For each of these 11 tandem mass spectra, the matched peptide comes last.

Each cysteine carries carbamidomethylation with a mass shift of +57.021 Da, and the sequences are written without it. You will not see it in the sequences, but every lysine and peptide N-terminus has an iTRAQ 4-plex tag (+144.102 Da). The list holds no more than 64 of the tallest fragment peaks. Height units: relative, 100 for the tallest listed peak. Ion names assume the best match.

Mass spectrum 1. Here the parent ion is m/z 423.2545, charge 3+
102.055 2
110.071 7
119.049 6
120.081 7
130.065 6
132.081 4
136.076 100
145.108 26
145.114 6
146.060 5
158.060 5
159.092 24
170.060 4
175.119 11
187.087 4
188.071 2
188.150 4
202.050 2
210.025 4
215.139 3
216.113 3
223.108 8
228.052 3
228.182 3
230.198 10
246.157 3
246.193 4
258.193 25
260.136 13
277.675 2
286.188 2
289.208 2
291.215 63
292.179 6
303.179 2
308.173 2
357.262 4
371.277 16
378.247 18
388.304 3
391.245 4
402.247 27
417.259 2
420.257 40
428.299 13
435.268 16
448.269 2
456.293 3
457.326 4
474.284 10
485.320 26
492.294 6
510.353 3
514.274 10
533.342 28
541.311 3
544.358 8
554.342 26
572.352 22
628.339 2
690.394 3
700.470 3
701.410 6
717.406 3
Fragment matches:
m/z 291.215: y1 +K
m/z 420.257: y2 +E
m/z 533.342: y3 +L
m/z 258.193: b1 +L
m/z 371.277: b2 +L
m/z 485.320: b3 +N
m/z 572.352: b4 +S
m/z 402.247: y2-H2O
m/z 554.342: b4-H2O
m/z 717.406: b5-H2O
m/z 230.198: a1
m/z 457.326: a3
m/z 544.358: a4
m/z 102.055: imm E
m/z 136.076: imm Y
m/z 145.108: intact tag
ID: LLNSYLEK
Est. probability: 99%

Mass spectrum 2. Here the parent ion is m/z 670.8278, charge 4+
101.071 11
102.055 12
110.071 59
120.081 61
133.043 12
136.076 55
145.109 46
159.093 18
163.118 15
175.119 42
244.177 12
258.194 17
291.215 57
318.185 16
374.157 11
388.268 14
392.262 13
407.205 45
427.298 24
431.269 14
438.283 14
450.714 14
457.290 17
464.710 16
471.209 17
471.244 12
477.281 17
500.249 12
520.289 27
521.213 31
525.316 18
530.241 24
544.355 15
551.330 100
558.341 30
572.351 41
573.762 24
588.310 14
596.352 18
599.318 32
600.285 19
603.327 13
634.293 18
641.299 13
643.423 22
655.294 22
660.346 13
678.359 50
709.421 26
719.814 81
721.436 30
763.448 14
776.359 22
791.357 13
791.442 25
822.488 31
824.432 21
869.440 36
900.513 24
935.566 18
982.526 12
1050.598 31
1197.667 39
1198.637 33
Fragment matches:
m/z 175.119: y1 +R
m/z 572.351: y5
m/z 869.440: y7 +CH
m/z 982.526: y8 +I
m/z 530.241: b8^2
m/z 573.762: b9^2 +S
m/z 655.294: b10^2 +Y
m/z 719.814: b11^2 +E
m/z 776.359: b12^2 +I
m/z 101.071: imm Q
m/z 102.055: imm E
m/z 110.071: imm H
m/z 120.081: imm F
m/z 133.043: imm C(cam)
m/z 136.076: imm Y
m/z 145.109: intact tag
ID: ADARQEEDSYEIFICHANVIR
Est. probability: 99%

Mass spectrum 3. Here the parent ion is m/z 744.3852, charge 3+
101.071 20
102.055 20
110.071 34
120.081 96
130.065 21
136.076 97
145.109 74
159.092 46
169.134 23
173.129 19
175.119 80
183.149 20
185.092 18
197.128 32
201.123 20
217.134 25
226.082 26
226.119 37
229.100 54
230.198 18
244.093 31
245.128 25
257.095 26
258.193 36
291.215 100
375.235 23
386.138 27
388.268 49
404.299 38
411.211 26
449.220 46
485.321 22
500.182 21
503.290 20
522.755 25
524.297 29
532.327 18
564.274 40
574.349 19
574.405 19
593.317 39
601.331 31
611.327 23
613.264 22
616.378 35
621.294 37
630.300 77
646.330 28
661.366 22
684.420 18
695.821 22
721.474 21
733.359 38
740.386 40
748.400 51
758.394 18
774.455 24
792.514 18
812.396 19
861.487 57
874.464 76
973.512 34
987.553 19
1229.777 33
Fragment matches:
m/z 175.119: y1 +R
m/z 532.327: y4 +MLL
m/z 661.366: y5 +E
m/z 774.455: y6 +L
m/z 861.487: y7 +S
m/z 411.211: b2 +HE
m/z 524.297: b3 +I
m/z 611.327: b4 +S
m/z 758.394: b5 +F
m/z 593.317: b4-H2O
m/z 740.386: b5-H2O
m/z 101.071: imm Q
m/z 102.055: imm E
m/z 110.071: imm H
m/z 120.081: imm F
m/z 159.092: imm W
m/z 145.109: intact tag
ID: HEISFPSQNWSLEMLLR
Est. probability: 99%

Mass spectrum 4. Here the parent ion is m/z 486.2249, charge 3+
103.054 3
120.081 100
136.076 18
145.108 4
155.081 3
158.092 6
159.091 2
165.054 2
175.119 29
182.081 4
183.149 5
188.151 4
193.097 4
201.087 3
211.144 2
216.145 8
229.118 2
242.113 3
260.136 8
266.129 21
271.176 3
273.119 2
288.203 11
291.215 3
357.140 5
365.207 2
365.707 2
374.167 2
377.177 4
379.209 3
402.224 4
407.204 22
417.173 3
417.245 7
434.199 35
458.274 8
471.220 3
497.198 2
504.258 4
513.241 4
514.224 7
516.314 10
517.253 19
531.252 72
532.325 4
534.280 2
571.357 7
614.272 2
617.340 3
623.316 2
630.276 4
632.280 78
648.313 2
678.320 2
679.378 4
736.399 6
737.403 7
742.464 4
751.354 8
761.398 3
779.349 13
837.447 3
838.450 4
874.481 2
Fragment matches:
m/z 175.119: y1 +R
m/z 377.177: y3 +SD
m/z 434.199: y4 +G
m/z 531.252: y5 +P
m/z 266.129: y5^2
m/z 678.320: y6 +F
m/z 216.145: b1 +A
m/z 402.224: b2 +W
m/z 517.253: b3 +D
m/z 632.280: b4 +D
m/z 779.349: b5 +F
m/z 158.092: y1-NH3
m/z 273.119: y2-NH3
m/z 417.173: y4-NH3
m/z 513.241: y5-H2O
m/z 514.224: y5-NH3
m/z 614.272: b4-H2O
m/z 188.151: a1
m/z 751.354: a5
m/z 155.081: internal PG
m/z 242.113: internal PGS
m/z 357.140: internal PGSD
m/z 120.081: imm F
m/z 159.091: imm W
m/z 145.108: intact tag
ID: AWDDFFPGSDR
Est. probability: 99%

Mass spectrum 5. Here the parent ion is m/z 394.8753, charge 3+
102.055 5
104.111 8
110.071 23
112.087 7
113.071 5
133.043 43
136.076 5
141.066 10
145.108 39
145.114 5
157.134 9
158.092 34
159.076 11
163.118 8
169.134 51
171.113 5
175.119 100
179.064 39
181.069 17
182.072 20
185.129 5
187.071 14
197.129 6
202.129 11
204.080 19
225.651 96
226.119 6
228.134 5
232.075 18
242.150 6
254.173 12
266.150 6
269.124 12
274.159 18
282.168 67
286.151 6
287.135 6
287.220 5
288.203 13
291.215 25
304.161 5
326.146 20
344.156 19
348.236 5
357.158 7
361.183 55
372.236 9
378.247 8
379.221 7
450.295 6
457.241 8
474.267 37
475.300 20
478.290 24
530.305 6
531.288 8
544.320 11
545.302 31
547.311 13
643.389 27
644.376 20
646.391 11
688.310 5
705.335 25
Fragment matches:
m/z 175.119: y1 +R
m/z 304.161: y2 +E
m/z 361.183: y3 +G
m/z 474.267: y4 +L
m/z 545.302: y5 +A
m/z 705.335: y6 +C
m/z 282.168: b1 +H
m/z 379.221: b2 +P
m/z 478.290: b3 +V
m/z 158.092: y1-NH3
m/z 286.151: y2-H2O
m/z 287.135: y2-NH3
m/z 344.156: y3-NH3
m/z 457.241: y4-NH3
m/z 688.310: y6-NH3
m/z 254.173: a1
m/z 450.295: a3
m/z 242.150: internal ALG
m/z 357.158: internal PVC
m/z 102.055: imm E
m/z 110.071: imm H
m/z 112.087: imm R-NH3
m/z 133.043: imm C(cam)
m/z 145.108: intact tag
ID: HPVCALGER
Est. probability: 99%

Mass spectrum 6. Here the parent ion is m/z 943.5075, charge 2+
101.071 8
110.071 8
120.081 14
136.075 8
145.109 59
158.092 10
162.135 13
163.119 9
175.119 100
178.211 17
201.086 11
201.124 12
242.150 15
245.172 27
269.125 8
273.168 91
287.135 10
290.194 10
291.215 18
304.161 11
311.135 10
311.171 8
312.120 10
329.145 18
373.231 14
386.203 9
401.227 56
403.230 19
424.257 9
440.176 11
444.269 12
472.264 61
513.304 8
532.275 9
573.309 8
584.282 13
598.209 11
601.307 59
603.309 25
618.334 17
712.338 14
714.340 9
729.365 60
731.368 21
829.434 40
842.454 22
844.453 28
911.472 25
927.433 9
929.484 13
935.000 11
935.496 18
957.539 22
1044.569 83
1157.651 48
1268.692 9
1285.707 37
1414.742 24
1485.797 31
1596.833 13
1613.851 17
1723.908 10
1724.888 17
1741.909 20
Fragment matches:
m/z 175.119: y1 +R
m/z 304.161: y2 +E
m/z 403.230: y3 +V
m/z 532.275: y4 +E
m/z 603.309: y5 +A
m/z 731.368: y6 +Q
m/z 844.453: y7 +L
m/z 957.539: y8 +I
m/z 1044.569: y9 +S
m/z 1157.651: y10 +I
m/z 1285.707: y11 +Q
m/z 1414.742: y12 +E
m/z 1485.797: y13 +A
m/z 1613.851: y14 +Q
m/z 273.168: b1 +Q
m/z 401.227: b2 +Q
m/z 472.264: b3 +A
m/z 601.307: b4 +E
m/z 729.365: b5 +Q
m/z 842.454: b6 +I
m/z 929.484: b7 +S
m/z 158.092: y1-NH3
m/z 287.135: y2-NH3
m/z 386.203: y3-NH3
m/z 714.340: y6-NH3
m/z 1268.692: y11-NH3
m/z 1596.833: y14-NH3
m/z 584.282: b4-NH3
m/z 712.338: b5-NH3
m/z 911.472: b7-H2O
m/z 245.172: a1
m/z 373.231: a2
m/z 444.269: a3
m/z 573.309: a4
m/z 935.000: precursor-NH3^2
m/z 201.086: internal AE
m/z 201.124: internal IS
m/z 242.150: internal QI
m/z 311.135: internal QAE-H2O
m/z 329.145: internal QAE
m/z 101.071: imm Q
m/z 145.109: intact tag
m/z 935.496: precursor-NH3^2 13C
ID: QQAEQISILQAEVER
Est. probability: 99%

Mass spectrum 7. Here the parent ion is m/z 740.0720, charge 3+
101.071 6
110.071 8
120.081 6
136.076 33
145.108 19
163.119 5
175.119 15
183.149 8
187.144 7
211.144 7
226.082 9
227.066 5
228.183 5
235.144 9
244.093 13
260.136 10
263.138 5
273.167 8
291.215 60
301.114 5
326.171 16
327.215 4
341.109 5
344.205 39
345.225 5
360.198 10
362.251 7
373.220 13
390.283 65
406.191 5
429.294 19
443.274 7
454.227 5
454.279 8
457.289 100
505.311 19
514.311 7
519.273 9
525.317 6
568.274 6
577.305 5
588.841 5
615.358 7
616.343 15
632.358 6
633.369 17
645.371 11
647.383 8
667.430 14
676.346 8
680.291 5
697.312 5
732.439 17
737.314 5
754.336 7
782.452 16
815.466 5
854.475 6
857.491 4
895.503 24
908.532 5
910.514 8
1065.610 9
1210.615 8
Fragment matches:
m/z 291.215: y1 +K
m/z 390.283: y2 +V
m/z 505.311: y3 +D
m/z 633.369: y4 +Q
m/z 732.439: y5 +V
m/z 895.503: y6 +Y
m/z 1065.610: y8 +GI
m/z 273.167: b1 +Q
m/z 344.205: b2 +A
m/z 457.289: b3 +I
m/z 667.430: b5 +PL
m/z 782.452: b6 +D
m/z 910.514: b7 +Q
m/z 1210.615: b10 +NEG
m/z 615.358: y4-H2O
m/z 616.343: y4-NH3
m/z 429.294: a3
m/z 183.149: internal IP-CO
m/z 211.144: internal IP
m/z 235.144: internal YV-CO
m/z 244.093: internal DQ
m/z 263.138: internal YV
m/z 301.114: internal NEG
m/z 326.171: internal PLD
m/z 454.227: internal PLDQ
m/z 568.274: internal PLDQN
m/z 697.312: internal PLDQNE
m/z 101.071: imm Q
m/z 136.076: imm Y
m/z 145.108: intact tag
ID: QAIPLDQNEGIYVQDVK
Est. probability: 99%

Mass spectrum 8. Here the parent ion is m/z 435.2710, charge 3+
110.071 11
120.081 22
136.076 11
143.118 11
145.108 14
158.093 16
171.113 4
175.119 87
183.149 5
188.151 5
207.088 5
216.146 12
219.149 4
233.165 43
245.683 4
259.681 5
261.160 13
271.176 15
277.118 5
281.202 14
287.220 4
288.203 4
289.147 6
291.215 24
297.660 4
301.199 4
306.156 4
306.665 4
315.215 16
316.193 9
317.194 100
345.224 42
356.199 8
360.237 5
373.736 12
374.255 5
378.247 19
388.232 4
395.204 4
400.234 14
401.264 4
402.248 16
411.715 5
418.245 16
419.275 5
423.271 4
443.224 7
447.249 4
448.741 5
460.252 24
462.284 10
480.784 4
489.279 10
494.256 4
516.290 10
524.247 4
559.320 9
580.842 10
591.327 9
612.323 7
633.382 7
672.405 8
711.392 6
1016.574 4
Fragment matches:
m/z 175.119: y1 +R
m/z 288.203: y2 +L
m/z 345.224: y3 +G
m/z 259.681: b2^2 +TK
m/z 633.382: b3 +D
m/z 317.194: b3^2
m/z 373.736: b4^2 +I
m/z 423.271: b5^2 +V
m/z 158.093: y1-NH3
m/z 271.176: y2-NH3
m/z 145.108: intact tag
ID: TKDIVNGLR
Est. probability: 99%

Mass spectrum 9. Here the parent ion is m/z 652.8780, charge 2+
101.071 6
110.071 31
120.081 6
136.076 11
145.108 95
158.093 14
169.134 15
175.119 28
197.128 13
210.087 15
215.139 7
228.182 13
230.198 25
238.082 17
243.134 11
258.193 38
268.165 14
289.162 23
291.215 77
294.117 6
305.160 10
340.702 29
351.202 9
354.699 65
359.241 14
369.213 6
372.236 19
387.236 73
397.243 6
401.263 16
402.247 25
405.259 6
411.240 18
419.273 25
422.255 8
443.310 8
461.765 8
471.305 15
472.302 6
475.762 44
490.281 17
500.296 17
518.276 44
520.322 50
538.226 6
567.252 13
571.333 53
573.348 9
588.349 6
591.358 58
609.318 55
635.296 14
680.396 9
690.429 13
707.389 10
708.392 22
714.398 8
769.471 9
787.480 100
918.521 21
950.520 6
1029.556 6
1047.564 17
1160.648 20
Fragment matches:
m/z 291.215: y1 +K
m/z 419.273: y2 +Q
m/z 520.322: y3 +T
m/z 591.358: y4 +A
m/z 690.429: y5 +V
m/z 787.480: y6 +P
m/z 918.521: y7 +M
m/z 1047.564: y8 +E
m/z 258.193: b1 +I
m/z 387.236: b2 +E
m/z 518.276: b3 +M
m/z 714.398: b5 +PV
m/z 401.263: y2-H2O
m/z 402.247: y2-NH3
m/z 573.348: y4-H2O
m/z 769.471: y6-H2O
m/z 1029.556: y8-H2O
m/z 230.198: a1
m/z 359.241: a2
m/z 490.281: a3
m/z 169.134: internal PV-CO
m/z 197.128: internal PV
m/z 268.165: internal PVA
m/z 369.213: internal PVAT
m/z 101.071: imm Q
m/z 145.108: intact tag
ID: IEMPVATQK
Est. probability: 99%

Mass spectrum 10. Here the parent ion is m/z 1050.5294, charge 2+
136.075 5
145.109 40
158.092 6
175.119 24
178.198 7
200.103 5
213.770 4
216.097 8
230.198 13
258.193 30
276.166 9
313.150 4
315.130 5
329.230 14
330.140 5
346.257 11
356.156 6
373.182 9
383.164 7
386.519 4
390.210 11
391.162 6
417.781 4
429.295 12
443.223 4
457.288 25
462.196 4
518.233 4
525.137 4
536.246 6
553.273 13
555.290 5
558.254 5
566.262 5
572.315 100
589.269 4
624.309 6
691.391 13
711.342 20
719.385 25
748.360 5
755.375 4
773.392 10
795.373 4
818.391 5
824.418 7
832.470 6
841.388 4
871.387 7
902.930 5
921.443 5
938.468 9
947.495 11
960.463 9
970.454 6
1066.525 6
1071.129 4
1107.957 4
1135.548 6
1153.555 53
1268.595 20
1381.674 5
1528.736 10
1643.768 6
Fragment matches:
m/z 175.119: y1 +R
m/z 276.166: y2 +T
m/z 390.210: y3 +N
m/z 553.273: y4 +Y
m/z 624.309: y5 +A
m/z 711.342: y6 +S
m/z 824.418: y7 +L
m/z 938.468: y8 +N
m/z 1066.525: y9 +Q
m/z 1153.555: y10 +S
m/z 1268.595: y11 +D
m/z 1381.674: y12 +L
m/z 1528.736: y13 +F
m/z 1643.768: y14 +D
m/z 258.193: b1 +L
m/z 329.230: b2 +A
m/z 457.288: b3 +Q
m/z 572.315: b4 +D
m/z 719.385: b5 +F
m/z 832.470: b6 +L
m/z 947.495: b7 +D
m/z 158.092: y1-NH3
m/z 373.182: y3-NH3
m/z 536.246: y4-NH3
m/z 921.443: y8-NH3
m/z 1135.548: y10-H2O
m/z 555.290: b4-NH3
m/z 230.198: a1
m/z 429.295: a3
m/z 691.391: a5
m/z 200.103: internal AQ
m/z 216.097: internal SQ
m/z 315.130: internal AQD
m/z 330.140: internal SQN
m/z 391.162: internal QDF
m/z 443.223: internal SQNL
m/z 462.196: internal AQDF
m/z 136.075: imm Y
m/z 145.109: intact tag
ID: LAQDFLDSQNLSAYNTR
Est. probability: 99%

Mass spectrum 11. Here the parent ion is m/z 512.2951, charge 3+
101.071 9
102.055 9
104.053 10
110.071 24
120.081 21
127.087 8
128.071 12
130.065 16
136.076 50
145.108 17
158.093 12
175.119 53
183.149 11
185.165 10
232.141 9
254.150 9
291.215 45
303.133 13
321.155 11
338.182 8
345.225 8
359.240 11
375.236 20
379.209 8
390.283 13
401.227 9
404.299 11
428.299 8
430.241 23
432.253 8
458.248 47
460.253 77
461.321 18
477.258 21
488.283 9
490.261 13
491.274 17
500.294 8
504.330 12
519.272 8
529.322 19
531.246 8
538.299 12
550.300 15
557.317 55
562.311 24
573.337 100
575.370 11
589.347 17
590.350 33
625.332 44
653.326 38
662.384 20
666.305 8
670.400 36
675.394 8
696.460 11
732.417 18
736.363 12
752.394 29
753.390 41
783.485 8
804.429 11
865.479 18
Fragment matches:
m/z 175.119: y1 +R
m/z 375.236: y3 +VT
m/z 490.261: y4 +D
m/z 653.326: y5 +Y
m/z 752.394: y6 +V
m/z 865.479: y7 +L
m/z 401.227: b3 +GAQ
m/z 458.248: b4 +G
m/z 557.317: b5 +V
m/z 670.400: b6 +I
m/z 783.485: b7 +L
m/z 158.093: y1-NH3
m/z 529.322: a5
m/z 101.071: imm Q
m/z 136.076: imm Y
m/z 145.108: intact tag
ID: GAQGVILVYDVTR
Est. probability: 99%

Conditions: This sample is of Mus musculus origin. Digest: trypsin. Spectra from Q Exactive.